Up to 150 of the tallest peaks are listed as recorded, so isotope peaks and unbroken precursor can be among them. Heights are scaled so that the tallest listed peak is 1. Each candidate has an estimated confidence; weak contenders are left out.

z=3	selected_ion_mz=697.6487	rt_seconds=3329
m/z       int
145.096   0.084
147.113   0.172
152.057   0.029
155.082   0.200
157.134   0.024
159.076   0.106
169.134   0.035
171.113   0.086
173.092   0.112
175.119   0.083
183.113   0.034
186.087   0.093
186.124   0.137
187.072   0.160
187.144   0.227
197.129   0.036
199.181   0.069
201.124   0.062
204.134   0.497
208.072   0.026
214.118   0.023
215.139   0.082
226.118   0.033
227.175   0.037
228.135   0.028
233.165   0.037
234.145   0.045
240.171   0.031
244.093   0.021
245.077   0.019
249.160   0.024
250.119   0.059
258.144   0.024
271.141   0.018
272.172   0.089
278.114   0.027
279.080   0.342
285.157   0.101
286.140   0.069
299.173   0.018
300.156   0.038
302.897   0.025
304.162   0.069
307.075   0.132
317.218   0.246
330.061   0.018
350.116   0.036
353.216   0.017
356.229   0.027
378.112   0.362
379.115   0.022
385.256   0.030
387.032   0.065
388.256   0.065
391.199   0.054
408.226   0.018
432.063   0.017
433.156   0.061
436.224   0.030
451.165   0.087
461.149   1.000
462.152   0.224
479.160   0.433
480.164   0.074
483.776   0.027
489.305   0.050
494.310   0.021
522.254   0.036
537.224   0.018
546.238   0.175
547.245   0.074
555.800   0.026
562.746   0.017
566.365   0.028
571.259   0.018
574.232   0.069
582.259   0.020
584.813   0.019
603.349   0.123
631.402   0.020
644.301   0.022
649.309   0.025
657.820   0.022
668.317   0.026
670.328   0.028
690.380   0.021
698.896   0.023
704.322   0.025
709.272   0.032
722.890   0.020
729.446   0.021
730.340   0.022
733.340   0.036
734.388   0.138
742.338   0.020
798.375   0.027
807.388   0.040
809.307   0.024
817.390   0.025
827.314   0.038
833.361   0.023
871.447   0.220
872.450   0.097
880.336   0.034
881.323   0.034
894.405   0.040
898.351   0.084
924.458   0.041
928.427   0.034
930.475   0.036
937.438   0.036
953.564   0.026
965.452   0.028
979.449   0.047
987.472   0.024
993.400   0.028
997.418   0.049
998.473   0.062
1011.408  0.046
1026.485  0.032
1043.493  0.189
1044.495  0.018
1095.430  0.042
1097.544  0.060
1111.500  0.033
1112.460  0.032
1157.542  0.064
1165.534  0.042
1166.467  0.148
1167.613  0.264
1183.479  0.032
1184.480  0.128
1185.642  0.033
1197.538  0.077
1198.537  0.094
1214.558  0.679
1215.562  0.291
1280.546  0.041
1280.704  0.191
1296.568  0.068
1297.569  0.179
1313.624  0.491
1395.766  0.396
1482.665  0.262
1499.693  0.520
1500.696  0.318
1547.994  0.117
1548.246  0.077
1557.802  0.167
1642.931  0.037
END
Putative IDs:
- C(pyrocam)YATIGEVGNGDHMNTALGK, 0.75
Annotation: 147.113 y1; 204.134 y2; 317.218 y3; 388.256 y4; 489.305 y5; 603.349 y6; 734.388 y7; 871.447 y8; 436.224 y8²⁺; 1043.493 y10; 522.254 y10²⁺; 1157.542 y11; 1214.558 y12; 1313.624 y13; 1499.693 y15; 307.075 b2; 378.112 b3; 479.160 b4; 186.124 y2-H2O; 1197.538 y12-NH3; 1482.665 y15-NH3; 798.375 y16-NH3²⁺; 965.452 y19-H2O²⁺; 461.149 b4-H2O; 574.232 b5-H2O; 279.080 a2; 350.116 a3; 451.165 a4; 145.096 int(AT-CO); 155.082 int(AT-H2O); 159.076 int(GE-CO); 171.113 int(IG); 173.092 int(AT); 187.072 int(GE); 187.144 int(TI-CO); 197.129 int(TI-H2O); 215.139 int(TI); 271.141 int(VGN); 286.140 int(GEV); 300.156 int(IGE); 379.115 b3 iso1; 462.152 b4-H2O iso1; 480.164 b4 iso1; 872.450 y8 iso1; 1044.495 y10 iso1; 1198.537 y12-NH3 iso1; 1215.562 y12 iso1; 1500.696 y15 iso1

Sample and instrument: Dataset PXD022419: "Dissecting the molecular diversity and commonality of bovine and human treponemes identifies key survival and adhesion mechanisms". Conditions of this sample: organism: Treponema phagedenis; material: cell pellet. The proteins had been digested by trypsin. MS/MS acquired on Q Exactive.